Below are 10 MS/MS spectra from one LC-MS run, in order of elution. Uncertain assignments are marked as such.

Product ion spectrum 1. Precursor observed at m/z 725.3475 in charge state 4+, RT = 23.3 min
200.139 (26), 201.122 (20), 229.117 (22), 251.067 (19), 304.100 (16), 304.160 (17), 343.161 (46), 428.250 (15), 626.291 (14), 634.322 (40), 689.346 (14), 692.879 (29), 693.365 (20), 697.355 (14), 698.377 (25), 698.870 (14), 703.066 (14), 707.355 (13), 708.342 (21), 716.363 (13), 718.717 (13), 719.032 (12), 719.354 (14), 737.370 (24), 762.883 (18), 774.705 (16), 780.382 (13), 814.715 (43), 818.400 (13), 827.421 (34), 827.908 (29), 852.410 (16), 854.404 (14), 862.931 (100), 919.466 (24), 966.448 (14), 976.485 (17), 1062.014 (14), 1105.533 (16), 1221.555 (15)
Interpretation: LDNICESGNNIAEEKPQNRPEIEER as its M+1 isotope (fairly high)
Labelled peaks:
a2: 201.122
b2: 229.117
y2: 304.160
b3: 343.161
y10++: 634.322
y17+++: 689.346
y11++: 698.377
y18+++: 708.342
y19+++: 737.370
y12++: 762.883
y20+++: 780.382
y21+++: 814.715
y13-H2O++: 818.400
y13++: 827.421
y22+++: 852.410
y14-NH3++: 854.404
y14++: 862.931
y15++: 919.466
y16++: 976.485
y18++: 1062.014
y19++: 1105.533
y21++: 1221.555

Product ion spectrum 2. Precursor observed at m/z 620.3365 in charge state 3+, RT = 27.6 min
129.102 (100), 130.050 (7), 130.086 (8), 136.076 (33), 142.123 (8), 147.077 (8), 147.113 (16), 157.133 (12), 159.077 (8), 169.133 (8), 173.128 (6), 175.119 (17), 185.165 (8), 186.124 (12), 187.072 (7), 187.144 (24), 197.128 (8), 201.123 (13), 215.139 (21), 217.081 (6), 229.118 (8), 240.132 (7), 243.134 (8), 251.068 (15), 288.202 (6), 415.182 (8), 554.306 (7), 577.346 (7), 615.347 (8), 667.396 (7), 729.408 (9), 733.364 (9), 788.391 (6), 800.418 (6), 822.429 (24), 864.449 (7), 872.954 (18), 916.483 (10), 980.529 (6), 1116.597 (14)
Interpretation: NRYEGILSEKLHELR as its M+2 isotope (medium)
Labelled peaks:
Y immonium: 136.076
y1: 175.119
y2: 288.202
y4: 554.306
y5: 667.396
b6: 733.364

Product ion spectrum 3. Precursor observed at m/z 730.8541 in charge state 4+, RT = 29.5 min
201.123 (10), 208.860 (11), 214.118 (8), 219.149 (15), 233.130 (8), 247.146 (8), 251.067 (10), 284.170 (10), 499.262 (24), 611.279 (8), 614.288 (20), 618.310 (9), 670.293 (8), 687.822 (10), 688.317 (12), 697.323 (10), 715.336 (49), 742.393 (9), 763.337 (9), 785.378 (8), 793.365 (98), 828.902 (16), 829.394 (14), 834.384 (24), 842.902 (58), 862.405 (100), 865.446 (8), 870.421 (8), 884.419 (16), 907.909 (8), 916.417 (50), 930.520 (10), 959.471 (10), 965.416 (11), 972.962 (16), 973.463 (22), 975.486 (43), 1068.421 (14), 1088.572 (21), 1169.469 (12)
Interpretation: VFDEKNGDRPESPNVM[Oxidation]IIFTDGGTHK as its M+1 isotope (fairly high)
Molecular formula: C126H195N35O43S | Calculated monoisotopic mass: 2918.3869 Da | Backbone bonds with an ion: 11 of 25 | Residues whose order the peaks leave open: V1-F2, D3-S12, P13-N14, G22-T24, H25-K26
Labelled peaks:
int. NV: 214.118
a2: 219.149
b2: 247.146
y2: 284.170
y5: 499.262
b16+++: 611.279
y6: 614.288
y11++: 618.310
b12++: 687.822
y7-H2O: 697.323
y7: 715.336
b14++: 793.365
b15-NH3++: 834.384
b15++: 842.902
y8: 862.405
b16-NH3++: 907.909
b16++: 916.417
b17++: 972.962
b17++ 13C: 973.463
y9: 975.486
y10: 1088.572

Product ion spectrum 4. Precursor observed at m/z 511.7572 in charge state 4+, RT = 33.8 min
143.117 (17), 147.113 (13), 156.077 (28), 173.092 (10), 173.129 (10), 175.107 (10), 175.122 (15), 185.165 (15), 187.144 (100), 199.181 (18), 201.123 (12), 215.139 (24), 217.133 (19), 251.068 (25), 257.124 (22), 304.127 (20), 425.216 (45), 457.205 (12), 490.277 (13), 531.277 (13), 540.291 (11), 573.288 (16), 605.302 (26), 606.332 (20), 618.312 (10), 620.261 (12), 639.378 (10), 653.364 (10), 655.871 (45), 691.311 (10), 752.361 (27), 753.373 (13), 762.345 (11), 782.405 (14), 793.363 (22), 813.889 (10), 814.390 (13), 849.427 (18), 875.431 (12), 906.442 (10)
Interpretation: TLTTDEELHKLAAYAETH as its M+1 isotope (high)
Molecular formula: C89H139N23O32 | Calculated monoisotopic mass: 2041.9956 Da | Backbone bonds with an ion: 9 of 17 | Residues whose order the peaks leave open: T1-L2, D5-K10, A15-E16
Labelled peaks:
y1: 156.077
a2: 187.144
b2: 215.139
y2: 257.124
y4: 457.205
y5: 620.261
y6: 691.311
y7: 762.345
y14++: 813.889
y14++ 13C: 814.390
y8: 875.431

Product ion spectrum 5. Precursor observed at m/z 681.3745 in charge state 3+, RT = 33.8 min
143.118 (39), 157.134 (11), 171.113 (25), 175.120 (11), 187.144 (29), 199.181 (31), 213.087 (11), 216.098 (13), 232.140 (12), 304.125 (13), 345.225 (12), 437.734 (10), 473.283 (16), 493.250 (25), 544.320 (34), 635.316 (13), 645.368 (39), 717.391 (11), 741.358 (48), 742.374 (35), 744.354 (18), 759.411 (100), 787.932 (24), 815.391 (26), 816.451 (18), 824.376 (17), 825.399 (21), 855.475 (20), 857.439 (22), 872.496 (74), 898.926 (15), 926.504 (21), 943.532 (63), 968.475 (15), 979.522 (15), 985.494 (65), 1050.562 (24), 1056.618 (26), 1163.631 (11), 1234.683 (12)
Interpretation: AVDNKTDLQIALNTAQLGR as its M+1 isotope (high)
Molecular formula: C86H149N27O30 | Calculated monoisotopic mass: 2040.0964 Da | Backbone bonds with an ion: 13 of 18 | Residues whose order the peaks leave open: A1-V2, D3-D7
Labelled peaks:
a2: 143.118
b2: 171.113
y1: 175.120
int. NT: 216.098
y2: 232.140
y3: 345.225
y4: 473.283
b9++: 493.250
y5: 544.320
y6: 645.368
b7: 744.354
y7: 759.411
y8-NH3: 855.475
b8: 857.439
y8: 872.496
y9-NH3: 926.504
y9: 943.532
b9-NH3: 968.475
b9: 985.494
y10: 1056.618

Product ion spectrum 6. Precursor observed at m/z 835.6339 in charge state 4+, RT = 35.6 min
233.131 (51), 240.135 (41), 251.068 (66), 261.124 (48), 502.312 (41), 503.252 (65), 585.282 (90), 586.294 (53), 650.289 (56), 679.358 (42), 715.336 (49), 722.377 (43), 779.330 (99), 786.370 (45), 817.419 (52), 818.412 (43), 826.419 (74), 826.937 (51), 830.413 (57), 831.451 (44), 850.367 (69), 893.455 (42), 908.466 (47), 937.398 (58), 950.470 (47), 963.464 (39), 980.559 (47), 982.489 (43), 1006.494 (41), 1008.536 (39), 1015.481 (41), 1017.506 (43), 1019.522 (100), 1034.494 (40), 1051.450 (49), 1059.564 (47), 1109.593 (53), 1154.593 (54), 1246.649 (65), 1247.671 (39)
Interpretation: EKLEDQIKDLSEQLDDEEENSAEM[Oxidation]QEAR as its M+2 isotope (fairly high)
Molecular formula: C134H217N37O60S | Calculated monoisotopic mass: 3336.4787 Da | Backbone bonds with an ion: 6 of 27 | Residues whose order the peaks leave open: E1-E19, Q25-R28
Labelled peaks:
b2-H2O: 240.135
y4: 503.252
y5-CH4SO: 586.294
y5: 650.289
y6-CH4SO: 715.336
y6: 779.330
y7-CH4SO: 786.370
b14-H2O++: 826.419
y7: 850.367
y8: 937.398
y9: 1051.450

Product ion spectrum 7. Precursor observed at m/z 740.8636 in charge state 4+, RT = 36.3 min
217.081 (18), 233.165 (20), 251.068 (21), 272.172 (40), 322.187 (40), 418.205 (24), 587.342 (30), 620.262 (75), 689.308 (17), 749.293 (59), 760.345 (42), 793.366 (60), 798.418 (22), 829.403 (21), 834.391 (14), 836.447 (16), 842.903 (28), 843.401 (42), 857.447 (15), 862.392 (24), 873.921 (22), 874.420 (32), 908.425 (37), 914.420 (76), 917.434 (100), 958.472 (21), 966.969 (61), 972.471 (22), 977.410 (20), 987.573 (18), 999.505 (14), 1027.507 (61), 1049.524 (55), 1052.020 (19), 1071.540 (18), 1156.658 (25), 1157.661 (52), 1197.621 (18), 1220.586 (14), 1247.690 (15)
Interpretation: KTDQTDAPGIVSSLRGQIDDLESDNER as its M+1 isotope (fairly high)
Molecular formula: C120H199N37O50 | Calculated monoisotopic mass: 2958.4167 Da | Backbone bonds with an ion: 11 of 26 | Residues whose order the peaks leave open: K1-D6, S13-D19, L21-E22, S23-D24, N25-R27
Labelled peaks:
int. TD: 217.081
y3: 418.205
y5: 620.262
b6: 689.308
b7: 760.345
y7: 862.392
y15++: 873.921
y15++ 13C: 874.420
y16-H2O++: 908.425
b9: 914.420
y16++: 917.434
y17++: 966.969
y8: 977.410
a10: 999.505
b10: 1027.507
b20++: 1049.524
y19++: 1052.020

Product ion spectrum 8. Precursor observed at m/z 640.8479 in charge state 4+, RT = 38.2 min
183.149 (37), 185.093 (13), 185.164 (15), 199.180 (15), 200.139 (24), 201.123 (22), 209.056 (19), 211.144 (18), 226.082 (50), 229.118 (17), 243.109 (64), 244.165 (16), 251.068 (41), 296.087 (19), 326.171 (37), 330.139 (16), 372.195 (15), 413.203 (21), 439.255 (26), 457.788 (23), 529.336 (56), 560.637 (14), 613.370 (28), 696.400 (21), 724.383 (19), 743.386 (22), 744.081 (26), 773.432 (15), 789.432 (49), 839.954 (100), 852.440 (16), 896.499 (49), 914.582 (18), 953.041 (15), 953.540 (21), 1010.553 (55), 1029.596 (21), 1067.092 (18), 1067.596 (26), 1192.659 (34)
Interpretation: NQSPIDLITGEAKYDSGLKPLTAK as its M+1 isotope (high)
Molecular formula: C113H187N29O38 | Calculated monoisotopic mass: 2558.3592 Da | Backbone bonds with an ion: 13 of 23 | Residues whose order the peaks leave open: N1-Q2, G10-E11, A12-K13, S16-K19, P20-K24
Labelled peaks:
int. PI-CO: 183.149
int. SP: 185.093
y2-H2O: 200.139
y2-NH3: 201.123
int. PI: 211.144
b2-NH3: 226.082
int. ID: 229.118
b2: 243.109
int. PID: 326.171
b3: 330.139
int. SPID: 413.203
int. PIDL: 439.255
y9++: 457.788
y5: 529.336
y13++: 696.400
y21+++: 744.081
y15++: 789.432
y16++: 839.954
y17++: 896.499
y18++: 953.041
y18++ 13C: 953.540
y19++: 1010.553
y10: 1029.596
y20++: 1067.092
y20++ 13C: 1067.596
y11: 1192.659

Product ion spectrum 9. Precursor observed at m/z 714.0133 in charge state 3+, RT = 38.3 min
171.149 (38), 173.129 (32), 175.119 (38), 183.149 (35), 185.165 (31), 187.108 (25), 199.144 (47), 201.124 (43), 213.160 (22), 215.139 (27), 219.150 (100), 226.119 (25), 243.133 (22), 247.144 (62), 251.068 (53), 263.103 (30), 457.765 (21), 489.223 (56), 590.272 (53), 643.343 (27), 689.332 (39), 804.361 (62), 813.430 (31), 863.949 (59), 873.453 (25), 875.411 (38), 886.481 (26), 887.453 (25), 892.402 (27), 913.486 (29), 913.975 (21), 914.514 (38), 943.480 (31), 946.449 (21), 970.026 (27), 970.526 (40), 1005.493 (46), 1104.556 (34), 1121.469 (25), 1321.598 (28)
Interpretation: FVVDIDKSIDMADVTPNCR as its M+2 isotope (fairly high)
Labelled peaks:
y1: 175.119
a2: 219.150
b2: 247.144
y4: 489.223
y5: 590.272
y6: 689.332
y7: 804.361
y8: 875.411
b8-H2O: 886.481
b8-NH3: 887.453
y17++: 946.449
y10: 1121.469
y12: 1321.598

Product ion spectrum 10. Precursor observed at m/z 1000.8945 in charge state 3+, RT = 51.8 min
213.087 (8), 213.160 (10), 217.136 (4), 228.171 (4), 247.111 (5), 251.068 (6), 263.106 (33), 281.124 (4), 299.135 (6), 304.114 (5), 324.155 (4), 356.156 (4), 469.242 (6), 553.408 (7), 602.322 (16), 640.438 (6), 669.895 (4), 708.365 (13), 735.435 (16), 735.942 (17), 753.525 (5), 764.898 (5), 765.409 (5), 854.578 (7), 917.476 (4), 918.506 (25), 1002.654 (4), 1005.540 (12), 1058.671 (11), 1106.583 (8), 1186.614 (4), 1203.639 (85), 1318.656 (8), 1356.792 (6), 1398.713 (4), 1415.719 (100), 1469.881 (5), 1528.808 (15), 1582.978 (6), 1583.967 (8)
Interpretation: VIVKLSLTFGPSNILPDPTSPLQEYLR as its M+3 isotope (high)
Molecular formula: C139H225N33O40 | Calculated monoisotopic mass: 2996.6587 Da | Backbone bonds with an ion: 15 of 26 | Residues whose order the peaks leave open: V1-I2, V3-L5, F9-G10, P11-N13, P21-L22, Q23-R27
Labelled peaks:
int. PD: 213.087
b2: 213.160
int. VK: 228.171
int. PSN-H2O: 281.124
int. PSN: 299.135
int. GPSN: 356.156
b5: 553.408
y10++: 602.322
b6: 640.438
b13-H2O++: 669.895
y5: 708.365
b14++: 735.435
b14++ 13C: 735.942
b7: 753.525
y13++: 764.898
b8: 854.578
y7: 918.506
y8: 1005.540
b10: 1058.671
y9: 1106.583
y10-NH3: 1186.614
y10: 1203.639
y11: 1318.656
b13: 1356.792
y12-NH3: 1398.713
y12: 1415.719
b14: 1469.881
y13: 1528.808
b15: 1582.978

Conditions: Sampled organism(s): Pocillopora acuta. The study asks which coral proteins change at the onset of metamorphosis, from swimming planula to the metamorphosis-committed settler (stage 4). Pools of larvae from distinct brooding Pocillopora acuta parent colonies were sampled at both stages to consider maternal carry-over effects. Experimental condition: material: whole larvae (pool of 10); time: planula larva. The sample was digested using trypsin. Setup: Q Exactive HF, HCD.